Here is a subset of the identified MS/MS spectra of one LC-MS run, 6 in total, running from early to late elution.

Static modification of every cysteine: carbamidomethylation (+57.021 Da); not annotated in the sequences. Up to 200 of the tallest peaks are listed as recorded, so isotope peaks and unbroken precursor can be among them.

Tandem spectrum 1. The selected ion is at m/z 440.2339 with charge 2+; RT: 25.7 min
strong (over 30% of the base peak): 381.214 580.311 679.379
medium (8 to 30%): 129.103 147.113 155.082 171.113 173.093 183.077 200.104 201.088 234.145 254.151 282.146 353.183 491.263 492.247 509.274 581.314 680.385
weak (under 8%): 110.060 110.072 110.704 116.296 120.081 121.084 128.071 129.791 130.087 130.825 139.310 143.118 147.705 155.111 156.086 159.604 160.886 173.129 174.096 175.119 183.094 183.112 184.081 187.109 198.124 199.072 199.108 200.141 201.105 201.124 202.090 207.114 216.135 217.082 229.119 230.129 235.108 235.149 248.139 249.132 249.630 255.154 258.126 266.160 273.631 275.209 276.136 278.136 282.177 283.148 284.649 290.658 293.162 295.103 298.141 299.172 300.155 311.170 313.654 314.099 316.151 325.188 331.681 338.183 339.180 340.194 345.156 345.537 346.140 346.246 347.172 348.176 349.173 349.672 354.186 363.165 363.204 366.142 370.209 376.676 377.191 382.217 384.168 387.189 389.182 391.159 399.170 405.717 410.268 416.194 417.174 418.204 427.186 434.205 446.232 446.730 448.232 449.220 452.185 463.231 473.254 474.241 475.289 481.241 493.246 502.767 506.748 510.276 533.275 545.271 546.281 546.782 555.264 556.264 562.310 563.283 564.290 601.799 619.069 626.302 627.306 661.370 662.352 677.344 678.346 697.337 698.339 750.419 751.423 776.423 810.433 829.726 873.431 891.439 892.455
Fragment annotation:
mz,ion
147.113,y1 +K
234.145,y2 +S
381.214,y3 +F
509.274,y4 +Q
580.311,y5 +A
290.658,y5++
679.379,y6 +V
340.194,y6++
750.419,y7 +A
201.088,b2 +EA
300.155,b3 +V
129.103,y1-H2O
130.087,y1-NH3
216.135,y2-H2O
363.204,y3-H2O
491.263,y4-H2O
492.247,y4-NH3
563.283,y5-NH3
661.370,y6-H2O
662.352,y6-NH3
331.681,y6-NH3++
183.077,b2-H2O
282.146,b3-H2O
353.183,b4-H2O
481.241,b5-H2O
173.093,a2
143.118,internal AV-CO
171.113,internal AV
200.104,internal AQ
207.114,internal FS-CO
235.108,internal FS
248.139,internal QF-CO
276.136,internal QF
299.172,internal VAQ
345.156,internal QFS-H2O
347.172,internal AQF
363.165,internal QFS
370.209,internal AVAQ
434.205,internal AQFS
120.081,Imm-F
121.084,Imm-F isotope
174.096,a2 isotope
184.081,b2-H2O isotope
201.105,internal AQ isotope
202.090,b2 isotope
235.149,y2 isotope
283.148,b3-H2O isotope
348.176,internal AQF isotope
354.186,b4-H2O isotope
382.217,y3 isotope
493.246,y4-NH3 isotope
510.276,y4 isotope
564.290,y5-NH3 isotope
581.314,y5 isotope
680.385,y6 isotope
751.423,y7 isotope
Potential peptides:
- EAVAQFSK [99%]
Theoretical neutral mass: 878.4498 Da
Bond coverage: 7 of 7

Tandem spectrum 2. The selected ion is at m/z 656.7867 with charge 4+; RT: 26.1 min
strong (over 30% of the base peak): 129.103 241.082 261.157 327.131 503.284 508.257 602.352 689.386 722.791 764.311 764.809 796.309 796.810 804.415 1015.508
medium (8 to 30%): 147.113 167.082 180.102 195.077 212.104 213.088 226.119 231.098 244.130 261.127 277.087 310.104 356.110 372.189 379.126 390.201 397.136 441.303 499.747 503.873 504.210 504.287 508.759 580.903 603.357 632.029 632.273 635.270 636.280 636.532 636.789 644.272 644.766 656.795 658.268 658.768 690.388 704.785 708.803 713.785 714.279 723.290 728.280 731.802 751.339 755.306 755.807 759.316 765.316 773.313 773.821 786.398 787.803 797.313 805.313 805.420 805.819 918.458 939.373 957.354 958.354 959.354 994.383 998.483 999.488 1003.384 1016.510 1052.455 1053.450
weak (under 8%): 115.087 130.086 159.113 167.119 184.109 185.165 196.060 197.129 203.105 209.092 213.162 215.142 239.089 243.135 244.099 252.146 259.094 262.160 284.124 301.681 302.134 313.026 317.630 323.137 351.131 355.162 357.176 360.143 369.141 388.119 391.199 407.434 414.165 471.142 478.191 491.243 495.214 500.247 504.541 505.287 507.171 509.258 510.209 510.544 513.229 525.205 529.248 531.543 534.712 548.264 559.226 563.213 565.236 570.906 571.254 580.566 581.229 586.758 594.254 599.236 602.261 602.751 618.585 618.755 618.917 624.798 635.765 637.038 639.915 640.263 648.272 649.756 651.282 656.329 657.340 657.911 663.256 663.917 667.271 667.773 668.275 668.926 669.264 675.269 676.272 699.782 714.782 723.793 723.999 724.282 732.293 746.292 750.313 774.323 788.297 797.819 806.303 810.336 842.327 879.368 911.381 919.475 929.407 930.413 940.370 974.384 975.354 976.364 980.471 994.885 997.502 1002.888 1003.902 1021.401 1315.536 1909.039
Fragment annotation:
mz,ion
147.113,y1 +K
261.157,y2 +N
390.201,y3 +E
503.284,y4 +L
252.146,y4++
602.352,y5 +V
301.681,y5++
689.386,y6 +S
804.415,y7 +D
918.458,y8 +N
1015.508,y9 +P
508.257,y9++
259.094,b2 +EE
746.292,b6
975.354,b8 +ND
602.751,b10++ +KT
667.271,b11++ +E
731.802,b12++ +E
805.313,b13++ +M(+15.99)
129.103,y1-H2O
130.086,y1-NH3
244.130,y2-NH3
372.189,y3-H2O
786.398,y7-H2O
997.502,y9-H2O
998.483,y9-NH3
499.747,y9-NH3++
241.082,b2-H2O
356.110,b3-H2O
471.142,b4-H2O
599.236,b5-H2O
728.280,b6-H2O
842.327,b7-H2O
957.354,b8-H2O
1315.536,b11-H2O
722.791,b12-H2O++
796.309,b13-H2O++
1002.888,b17-H2O++
1003.384,b17-NH3++
231.098,a2
184.109,internal PN-CO
185.165,internal VL-CO
212.104,internal PN
213.162,internal VL
215.142,internal LE-CO
243.135,internal LE
277.087,internal EM(+15.99)
284.124,internal DSV-H2O
302.134,internal DSV
327.131,internal PND
357.176,internal LEN
360.143,internal TEE
414.165,internal PNDS
513.229,internal PNDSV
262.160,y2 isotope
500.247,y9-NH3++ isotope
504.287,y4 isotope
505.287,y4 2nd isotope
508.759,y9++ isotope
509.258,y9++ 2nd isotope
603.357,y5 isotope
667.773,b11++ isotope
668.275,b11++ 2nd isotope
690.388,y6 isotope
723.290,b12-H2O++ isotope
723.793,b12-H2O++ 2nd isotope
796.810,b13-H2O++ isotope
797.313,b13-H2O++ 2nd isotope
797.819,b13-H2O++ 3rd isotope
805.420,y7 isotope
805.819,b13++ isotope
958.354,b8-H2O isotope
959.354,b8-H2O 2nd isotope
976.364,b8 isotope
999.488,y9-NH3 isotope
1016.510,y9 isotope
Potential peptides:
- EEDDKENDKTEEM(+15.99)PNDSVLENK [99%]
Theoretical neutral mass: 2623.1079 Da
Bond coverage: 15 of 21

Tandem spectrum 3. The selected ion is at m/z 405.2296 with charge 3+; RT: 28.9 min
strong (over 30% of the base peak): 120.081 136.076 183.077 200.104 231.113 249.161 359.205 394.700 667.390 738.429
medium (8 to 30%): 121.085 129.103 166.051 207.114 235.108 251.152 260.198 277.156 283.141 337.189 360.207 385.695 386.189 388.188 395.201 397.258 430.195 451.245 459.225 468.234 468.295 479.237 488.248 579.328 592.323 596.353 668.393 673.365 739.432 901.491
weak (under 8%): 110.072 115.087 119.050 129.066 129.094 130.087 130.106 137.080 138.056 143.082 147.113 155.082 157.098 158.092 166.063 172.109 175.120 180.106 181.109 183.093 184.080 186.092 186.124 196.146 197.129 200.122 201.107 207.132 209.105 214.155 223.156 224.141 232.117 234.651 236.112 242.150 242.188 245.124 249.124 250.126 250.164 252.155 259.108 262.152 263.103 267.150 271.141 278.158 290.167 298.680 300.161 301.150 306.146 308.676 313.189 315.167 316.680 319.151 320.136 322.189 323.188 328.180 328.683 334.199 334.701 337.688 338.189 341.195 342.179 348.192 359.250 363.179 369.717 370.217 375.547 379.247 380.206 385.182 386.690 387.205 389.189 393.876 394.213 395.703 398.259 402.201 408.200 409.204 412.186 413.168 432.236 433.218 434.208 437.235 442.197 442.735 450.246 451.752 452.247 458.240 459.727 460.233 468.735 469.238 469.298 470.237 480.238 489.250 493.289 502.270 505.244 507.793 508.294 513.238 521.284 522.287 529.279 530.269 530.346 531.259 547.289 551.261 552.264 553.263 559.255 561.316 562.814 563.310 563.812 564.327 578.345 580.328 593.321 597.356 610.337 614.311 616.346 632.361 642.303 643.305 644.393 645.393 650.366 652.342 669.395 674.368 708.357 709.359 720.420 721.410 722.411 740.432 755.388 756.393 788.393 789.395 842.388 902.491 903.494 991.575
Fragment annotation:
mz,ion
147.113,y1 +K
260.198,y2 +L
397.258,y3 +H
468.295,y4 +A
234.651,y4++
596.353,y5 +Q
298.680,y5++
667.390,y6 +A
334.199,y6++
738.429,y7 +A
369.717,y7++
901.491,y8 +Y
451.245,y8++
507.793,y9++ +L
200.104,b2 +AQ
313.189,b3 +L
547.289,b5 +YA
129.103,y1-H2O
130.087,y1-NH3
242.188,y2-H2O
379.247,y3-H2O
579.328,y5-NH3
290.167,y5-NH3++
650.366,y6-NH3
442.735,y8-NH3++
563.310,y10-NH3++
183.077,b2-NH3
458.240,b4-H2O
459.225,b4-NH3
529.279,b5-H2O
172.109,a2
271.141,internal AAQ
306.146,internal YAA
322.189,internal AHL
342.179,internal AAQA
348.192,internal LYA
408.200,internal AQAH
434.208,internal YAAQ
450.246,internal QAHL
110.072,Imm-H
136.076,Imm-Y
130.106,y1-H2O isotope
137.080,Imm-Y isotope
184.080,b2-NH3 isotope
201.107,b2 isotope
323.188,internal AHL isotope
334.701,y6++ isotope
370.217,y7++ isotope
398.259,y3 isotope
409.204,internal AQAH isotope
460.233,b4-NH3 isotope
469.298,y4 isotope
508.294,y9++ isotope
563.812,y10-NH3++ isotope
580.328,y5-NH3 isotope
597.356,y5 isotope
668.393,y6 isotope
669.395,y6 2nd isotope
739.432,y7 isotope
740.432,y7 2nd isotope
902.491,y8 isotope
903.494,y8 2nd isotope
Potential peptides:
- AQLYAAQAHLK [99%]
Theoretical neutral mass: 1212.6615 Da
Bond coverage: 9 of 10

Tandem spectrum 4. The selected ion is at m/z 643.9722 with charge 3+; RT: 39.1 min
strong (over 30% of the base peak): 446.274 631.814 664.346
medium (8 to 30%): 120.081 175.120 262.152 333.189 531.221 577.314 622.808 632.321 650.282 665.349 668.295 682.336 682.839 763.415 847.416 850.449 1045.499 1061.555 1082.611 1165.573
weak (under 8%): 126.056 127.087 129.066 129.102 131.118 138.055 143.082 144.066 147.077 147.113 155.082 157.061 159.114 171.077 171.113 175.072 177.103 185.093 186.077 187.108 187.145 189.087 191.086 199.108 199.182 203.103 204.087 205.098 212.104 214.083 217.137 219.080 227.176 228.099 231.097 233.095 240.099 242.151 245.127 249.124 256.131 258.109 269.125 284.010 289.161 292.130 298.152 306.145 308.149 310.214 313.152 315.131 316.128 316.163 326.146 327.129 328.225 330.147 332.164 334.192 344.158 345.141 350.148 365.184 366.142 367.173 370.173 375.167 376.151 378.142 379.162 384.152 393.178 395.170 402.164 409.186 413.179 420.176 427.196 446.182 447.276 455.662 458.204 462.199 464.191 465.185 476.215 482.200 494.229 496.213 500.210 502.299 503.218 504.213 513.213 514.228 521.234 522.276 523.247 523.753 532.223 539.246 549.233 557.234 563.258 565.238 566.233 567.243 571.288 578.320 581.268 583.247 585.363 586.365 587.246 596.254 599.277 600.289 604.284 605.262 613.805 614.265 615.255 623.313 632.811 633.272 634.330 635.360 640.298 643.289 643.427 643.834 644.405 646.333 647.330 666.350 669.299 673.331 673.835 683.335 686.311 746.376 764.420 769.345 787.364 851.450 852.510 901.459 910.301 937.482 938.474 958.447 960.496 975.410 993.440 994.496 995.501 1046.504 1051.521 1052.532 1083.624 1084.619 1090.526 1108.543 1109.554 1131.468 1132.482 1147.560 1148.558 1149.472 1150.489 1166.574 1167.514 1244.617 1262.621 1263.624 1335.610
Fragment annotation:
mz,ion
175.120,y1 +R
262.152,y2 +S
333.189,y3 +A
446.274,y4 +I
577.314,y5 +M
289.161,y5++
664.346,y6 +S
763.415,y7 +V
850.449,y8 +S
937.482,y9 +S
994.496,y10 +G
1051.521,y11 +G
1108.543,y12 +G
1165.573,y13 +G
1262.621,y14 +P
631.814,y14++
682.336,y15++ +T
175.072,b2 +SS
420.176,b5 +TSG
567.243,b6 +F
668.295,b7 +T
245.127,y2-NH3
316.163,y3-NH3
646.333,y6-H2O
1090.526,y12-H2O
1147.560,y13-H2O
1244.617,y14-H2O
622.808,y14-H2O++
673.331,y15-H2O++
157.061,b2-H2O
258.109,b3-H2O
345.141,b4-H2O
402.164,b5-H2O
549.233,b6-H2O
650.282,b7-H2O
147.077,a2
539.246,a6
640.298,a7
127.087,internal PG-CO
155.082,internal PG
159.114,internal SV-CO
171.077,internal ST-H2O
171.113,internal TP-CO
177.103,internal GF-CO
187.108,internal SV
189.087,internal ST
191.086,internal SM-CO
199.108,internal TP
205.098,internal GF
212.104,internal PGG
219.080,internal SM
249.124,internal FT
256.131,internal TPG
269.125,internal PGGG
292.130,internal SGF
306.145,internal GFT
313.152,internal TPGG
326.146,internal PGGGG
332.164,internal SMI
393.178,internal TSGF
413.179,internal PGGGGS
120.081,Imm-F
334.192,y3 isotope
447.276,y4 isotope
578.320,y5 isotope
623.313,y14-H2O++ isotope
632.321,y14++ isotope
665.349,y6 isotope
666.350,y6 2nd isotope
669.299,b7 isotope
673.835,y15-H2O++ isotope
682.839,y15++ isotope
683.335,y15++ 2nd isotope
764.420,y7 isotope
851.450,y8 isotope
995.501,y10 isotope
1052.532,y11 isotope
1109.554,y12 isotope
1148.558,y13-H2O isotope
1166.574,y13 isotope
1263.624,y14 isotope
Potential peptides:
- SSTSGFTPGGGGSSVSMIASR [99%]
Theoretical neutral mass: 1928.8898 Da
Bond coverage: 17 of 20

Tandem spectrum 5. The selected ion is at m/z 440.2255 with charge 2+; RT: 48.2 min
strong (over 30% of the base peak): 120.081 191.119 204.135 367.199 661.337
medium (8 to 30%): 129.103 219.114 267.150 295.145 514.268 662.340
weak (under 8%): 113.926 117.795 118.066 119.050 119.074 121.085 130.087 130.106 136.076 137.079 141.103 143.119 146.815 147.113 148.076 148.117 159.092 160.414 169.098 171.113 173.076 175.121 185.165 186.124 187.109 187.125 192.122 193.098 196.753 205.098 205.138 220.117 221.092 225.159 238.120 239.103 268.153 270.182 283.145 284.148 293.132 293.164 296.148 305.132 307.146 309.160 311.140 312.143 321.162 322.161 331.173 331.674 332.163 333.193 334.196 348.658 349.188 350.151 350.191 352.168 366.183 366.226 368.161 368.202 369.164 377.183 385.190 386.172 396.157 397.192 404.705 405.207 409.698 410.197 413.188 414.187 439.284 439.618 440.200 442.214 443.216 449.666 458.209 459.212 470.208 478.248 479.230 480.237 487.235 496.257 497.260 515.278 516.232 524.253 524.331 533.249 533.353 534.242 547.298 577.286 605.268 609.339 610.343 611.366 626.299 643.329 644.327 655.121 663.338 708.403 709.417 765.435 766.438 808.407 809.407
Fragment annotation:
mz,ion
147.113,y1 +K
204.135,y2 +G
367.199,y3 +Y
514.268,y4 +F
661.337,y5 +F
331.173,y5++
808.407,y6 +F
404.705,y6++
219.114,b2 +AF
366.183,b3 +F
129.103,y1-H2O
130.087,y1-NH3
186.124,y2-H2O
187.109,y2-NH3
349.188,y3-H2O
496.257,y4-H2O
191.119,a2
193.098,internal YG-CO
221.092,internal YG
267.150,internal FF-CO
283.145,internal FY-CO
295.145,internal FF
311.140,internal FY
368.161,internal FYG
442.214,internal FFF
458.209,internal FFY
120.081,Imm-F
136.076,Imm-Y
121.085,Imm-F isotope
130.106,y1-H2O isotope
137.079,Imm-Y isotope
148.117,y1 isotope
187.125,y2-H2O isotope
192.122,a2 isotope
205.138,y2 isotope
220.117,b2 isotope
268.153,internal FF-CO isotope
284.148,internal FY-CO isotope
296.148,internal FF isotope
312.143,internal FY isotope
331.674,y5++ isotope
350.191,y3-H2O isotope
368.202,y3 isotope
369.164,internal FYG isotope
405.207,y6++ isotope
443.216,internal FFF isotope
459.212,internal FFY isotope
497.260,y4-H2O isotope
662.340,y5 isotope
663.338,y5 2nd isotope
809.407,y6 isotope
Potential peptides:
- AFFFYGK [99%]
Theoretical neutral mass: 878.4327 Da
Bond coverage: 6 of 6

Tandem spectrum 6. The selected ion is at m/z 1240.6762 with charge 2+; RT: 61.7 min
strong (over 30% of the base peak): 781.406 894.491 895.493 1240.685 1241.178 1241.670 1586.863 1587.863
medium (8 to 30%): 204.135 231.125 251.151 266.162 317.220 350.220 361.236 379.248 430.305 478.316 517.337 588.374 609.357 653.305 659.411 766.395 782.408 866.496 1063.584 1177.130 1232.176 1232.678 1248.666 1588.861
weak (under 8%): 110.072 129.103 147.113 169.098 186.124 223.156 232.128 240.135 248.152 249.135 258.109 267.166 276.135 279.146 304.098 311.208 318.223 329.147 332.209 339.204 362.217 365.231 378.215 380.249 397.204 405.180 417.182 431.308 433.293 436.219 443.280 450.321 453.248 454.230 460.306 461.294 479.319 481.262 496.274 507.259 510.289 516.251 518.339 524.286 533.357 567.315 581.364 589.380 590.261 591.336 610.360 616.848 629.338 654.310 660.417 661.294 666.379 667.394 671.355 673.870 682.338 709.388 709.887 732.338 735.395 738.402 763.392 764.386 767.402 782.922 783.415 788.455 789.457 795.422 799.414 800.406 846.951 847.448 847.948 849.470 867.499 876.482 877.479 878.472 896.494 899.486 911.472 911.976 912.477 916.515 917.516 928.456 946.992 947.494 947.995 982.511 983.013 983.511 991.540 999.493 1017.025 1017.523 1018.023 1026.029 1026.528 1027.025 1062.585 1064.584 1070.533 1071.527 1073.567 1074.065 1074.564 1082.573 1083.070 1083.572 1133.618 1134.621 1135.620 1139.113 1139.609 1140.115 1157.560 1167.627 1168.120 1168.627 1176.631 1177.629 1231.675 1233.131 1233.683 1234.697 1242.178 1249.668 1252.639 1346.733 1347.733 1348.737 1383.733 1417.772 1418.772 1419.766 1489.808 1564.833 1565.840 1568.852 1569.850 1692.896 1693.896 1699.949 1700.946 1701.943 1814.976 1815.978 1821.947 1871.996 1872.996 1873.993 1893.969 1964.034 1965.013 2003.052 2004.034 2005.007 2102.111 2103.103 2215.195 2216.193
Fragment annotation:
mz,ion
147.113,y1 +K
204.135,y2 +G
317.220,y3 +L
430.305,y4 +L
517.337,y5 +S
588.374,y6 +A
659.411,y7 +A
788.455,y8 +E
916.515,y9 +Q
1063.584,y10 +F
1134.621,y11 +A
1248.666,y12 +N
1347.733,y13 +V
1418.772,y14 +A
1489.808,y15 +A
1586.863,y16 +P
1699.949,y17 +I
1814.976,y18 +D
1871.996,y19 +G
2003.052,y20 +M
2102.111,y21 +V
2215.195,y22 +L
1176.631,y23++ +H
266.162,b2 +KH
379.248,b3 +L
478.316,b4 +V
609.357,b5 +M
666.379,b6 +G
781.406,b7 +D
894.491,b8 +I
991.540,b9 +P
1062.585,b10 +A
1133.618,b11 +A
1232.678,b12 +V
616.848,b12++
1346.733,b13 +N
673.870,b13++
1417.772,b14 +A
709.388,b14++
1564.833,b15 +F
782.922,b15++
1692.896,b16 +Q
846.951,b16++
1821.947,b17 +E
911.472,b17++
946.992,b18++ +A
982.511,b19++ +A
1026.029,b20++ +S
1082.573,b21++ +L
1139.113,b22++ +L
1167.627,b23++ +G
129.103,y1-H2O
186.124,y2-H2O
899.486,y9-NH3
1568.852,y16-H2O
248.152,b2-H2O
249.135,b2-NH3
361.236,b3-H2O
362.217,b3-NH3
460.306,b4-H2O
461.294,b4-NH3
763.392,b7-H2O
764.386,b7-NH3
876.482,b8-H2O
1017.025,b20-H2O++
1073.567,b21-H2O++
450.321,a4
581.364,a5
866.496,a8
1231.675,p-H2O++
169.098,internal PA
223.156,internal HL-CO
240.135,internal PAA
251.151,internal HL
258.109,internal QE
276.135,internal FQ
304.098,internal MGD
329.147,internal QEA
339.204,internal PAAV
350.220,internal HLV
405.180,internal FQE
417.182,internal MGDI
453.248,internal PAAVN
481.262,internal HLVM
524.286,internal PAAVNA
110.072,Imm-H
267.166,b2 isotope
318.223,y3 isotope
380.249,b3 isotope
431.308,y4 isotope
479.319,b4 isotope
518.339,y5 isotope
589.380,y6 isotope
610.360,b5 isotope
660.417,y7 isotope
709.887,b14++ isotope
782.408,b7 isotope
783.415,b7 2nd isotope
789.457,y8 isotope
847.448,b16++ isotope
847.948,b16++ 2nd isotope
867.499,a8 isotope
877.479,b8-H2O isotope
895.493,b8 isotope
896.494,b8 2nd isotope
911.976,b17++ isotope
912.477,b17++ 2nd isotope
917.516,y9 isotope
947.494,b18++ isotope
947.995,b18++ 2nd isotope
983.013,b19++ isotope
983.511,b19++ 2nd isotope
1017.523,b20-H2O++ isotope
1018.023,b20-H2O++ 2nd isotope
1026.528,b20++ isotope
1027.025,b20++ 2nd isotope
1064.584,y10 isotope
1074.065,b21-H2O++ isotope
1074.564,b21-H2O++ 2nd isotope
1083.070,b21++ isotope
1083.572,b21++ 2nd isotope
1135.620,y11 isotope
1139.609,b22++ isotope
1140.115,b22++ 2nd isotope
1168.120,b23++ isotope
1168.627,b23++ 2nd isotope
1177.130,y23++ isotope
1177.629,y23++ 2nd isotope
1232.176,p-H2O++ isotope
1233.683,b12 isotope
1249.668,y12 isotope
1348.737,y13 isotope
1419.766,y14 isotope
1565.840,b15 isotope
1569.850,y16-H2O isotope
1587.863,y16 isotope
1588.861,y16 2nd isotope
1693.896,b16 isotope
1700.946,y17 isotope
1701.943,y17 2nd isotope
1815.978,y18 isotope
1872.996,y19 isotope
1873.993,y19 2nd isotope
2103.103,y21 isotope
2216.193,y22 isotope
Potential peptides:
- KHLVMGDIPAAVNAFQEAASLLGK [99%]
Theoretical neutral mass: 2479.3257 Da
Bond coverage: 23 of 23

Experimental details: The material is from Homo sapiens. Fragmentation type: HCD.